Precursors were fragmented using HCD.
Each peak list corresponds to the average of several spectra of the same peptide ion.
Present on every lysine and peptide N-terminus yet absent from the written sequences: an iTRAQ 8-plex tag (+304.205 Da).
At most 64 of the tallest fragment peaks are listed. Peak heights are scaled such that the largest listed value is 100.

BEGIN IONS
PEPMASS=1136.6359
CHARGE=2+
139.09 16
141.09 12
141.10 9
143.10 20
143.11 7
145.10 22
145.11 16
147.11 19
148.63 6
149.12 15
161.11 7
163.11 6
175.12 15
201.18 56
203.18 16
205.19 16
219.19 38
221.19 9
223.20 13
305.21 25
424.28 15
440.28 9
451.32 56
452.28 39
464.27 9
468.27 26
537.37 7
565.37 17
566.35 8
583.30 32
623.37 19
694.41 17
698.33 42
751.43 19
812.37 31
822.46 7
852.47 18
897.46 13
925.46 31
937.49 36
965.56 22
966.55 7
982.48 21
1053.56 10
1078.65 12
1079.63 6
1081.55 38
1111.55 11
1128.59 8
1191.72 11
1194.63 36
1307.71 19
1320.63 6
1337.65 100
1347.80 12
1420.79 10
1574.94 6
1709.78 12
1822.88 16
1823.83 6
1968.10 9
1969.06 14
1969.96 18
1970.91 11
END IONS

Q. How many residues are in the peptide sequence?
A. 16 residues.

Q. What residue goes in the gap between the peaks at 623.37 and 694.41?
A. The observed gap, 71.04, agrees with the residue mass of alanine (A), 71.04.

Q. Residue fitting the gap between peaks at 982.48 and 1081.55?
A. The difference is 99.07, which corresponds to valine (V), residue mass 99.07.

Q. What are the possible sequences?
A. YDDNIGVIILTGAGDK (99%)

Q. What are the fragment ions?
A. whole tag (305.21) | a1 (440.28) | y1 (451.32) | b1 (468.27) | y2 (566.35) | b2 (583.30) | y3 (623.37) | y4 (694.41) | b3 (698.33) | y5 (751.43) | b4 (812.37) | y6 (852.47) | a5 (897.46) | b5 (925.46) | y7 (965.56) | y7 13C (966.55) | b6 (982.48) | a7 (1053.56) | y8 (1078.65) | y8 13C (1079.63) | b7 (1081.55) | y9 (1191.72) | b8 (1194.63) | b9 (1307.71) | y11 (1347.80) | b10 (1420.79) | y13 (1574.94)

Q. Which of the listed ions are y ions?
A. y1, y2, y3, y4, y5, y6, y7, y8, y9, y11 and y13.

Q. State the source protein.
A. 1,4-dihydroxy-2-naphthoyl-CoA synthase (menB, P0ABU0), residues 65 to 80.